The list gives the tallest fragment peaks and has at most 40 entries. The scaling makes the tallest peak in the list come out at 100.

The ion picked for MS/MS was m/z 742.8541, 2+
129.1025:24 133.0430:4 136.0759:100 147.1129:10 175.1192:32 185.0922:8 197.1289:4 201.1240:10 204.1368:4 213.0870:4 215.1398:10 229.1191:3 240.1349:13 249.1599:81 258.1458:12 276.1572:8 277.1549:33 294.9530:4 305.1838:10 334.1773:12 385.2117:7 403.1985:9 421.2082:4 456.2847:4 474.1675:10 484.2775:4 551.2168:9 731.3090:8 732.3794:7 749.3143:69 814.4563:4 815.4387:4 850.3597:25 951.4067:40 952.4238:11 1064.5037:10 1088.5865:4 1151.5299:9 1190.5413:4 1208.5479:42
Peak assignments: 147.1129 y1, 276.1572 y2, 551.2168 y4, 749.3143 y6, 850.3597 y7, 951.4067 y8, 1064.5037 y9, 1151.5299 y10, 1208.5479 y11, 277.1549 b2, 334.1773 b3, 421.2082 b4, 129.1025 y1-H2O, 258.1458 y2-H2O, 731.3090 y6-H2O, 1190.5413 y11-H2O, 403.1985 b4-H2O, 815.4387 b8-H2O, 249.1599 a2, 197.1289 int(LT-H2O), 201.1240 int(SL), 215.1398 int(LT), 474.1675 int(PTC[+57.0215]D), 133.0430 immonium C(cam), 136.0759 immonium Y
Peptide candidates:
* YLGSLTTPTC[+57.0215]DEK - 99%
Mods: carbamidomethylation on C10; Chemical formula: C63H101N15O24S; Monoisotopic mass: 1483.6865 Da; Precursor error: +4.8 ppm; Intensity explained: 82%; Cleavages seen: 9 of 12; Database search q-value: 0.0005; From protein: Carbonic anhydrase 4 (CA4, P22748); Position in protein: 220-232; Organism: Homo sapiens; Precursor neutral mass: 1483.694 Da

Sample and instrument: This sample is of Homo sapiens origin. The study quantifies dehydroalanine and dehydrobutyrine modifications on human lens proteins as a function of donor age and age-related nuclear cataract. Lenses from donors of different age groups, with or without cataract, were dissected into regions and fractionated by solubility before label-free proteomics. The digesting enzyme was trypsin. Fragmentation by HCD; spectra measured on Q Exactive.